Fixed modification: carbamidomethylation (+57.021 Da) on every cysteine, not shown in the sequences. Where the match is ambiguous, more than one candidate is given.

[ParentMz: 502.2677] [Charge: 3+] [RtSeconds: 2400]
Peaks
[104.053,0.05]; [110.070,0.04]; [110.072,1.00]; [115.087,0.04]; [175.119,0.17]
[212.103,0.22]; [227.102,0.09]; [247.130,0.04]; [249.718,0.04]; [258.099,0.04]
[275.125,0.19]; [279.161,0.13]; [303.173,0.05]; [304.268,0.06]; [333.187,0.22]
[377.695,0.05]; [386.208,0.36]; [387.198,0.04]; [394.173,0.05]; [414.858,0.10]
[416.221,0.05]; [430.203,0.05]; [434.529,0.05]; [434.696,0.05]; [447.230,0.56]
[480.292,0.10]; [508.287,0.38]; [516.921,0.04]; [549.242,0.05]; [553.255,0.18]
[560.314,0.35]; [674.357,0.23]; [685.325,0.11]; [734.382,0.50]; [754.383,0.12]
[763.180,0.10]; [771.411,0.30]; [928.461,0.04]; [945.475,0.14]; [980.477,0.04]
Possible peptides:
  TGVHLPEPNLNSAR [very strong]
Modified residues: none
Molecular formula: C64H105N21O21
Precursor mass error: +1.2 ppm
Intensity explained: 77%
Bond coverage: 8 of 13
Organism: Homo sapiens
Annotated peaks: Imm-H (110.072), y4 (447.230), b7 (734.382), b5 (508.287), y7++ (386.208), y5 (560.314), y7 (771.411), y6 (674.357), y3 (333.187), int PN (212.103), y1 (175.119), b9 (945.475), y7-NH3 (754.383), a5 (480.292), int PE (227.102), b8++ (416.221), y4-NH3 (430.203), y7-NH3++ (377.695), b6++ (303.173), y9-NH3 (980.477)

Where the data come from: The biological source of the sample is Homo sapiens. Conditions of this sample: strain: U2OS; material: cells; extract: SUMO-modified peptides enriched; method: Q Exactive HF, fractionated; fraction: fraction 4. Proteolysis was carried out with trypsin. For these spectra the fragmentation method was HCD.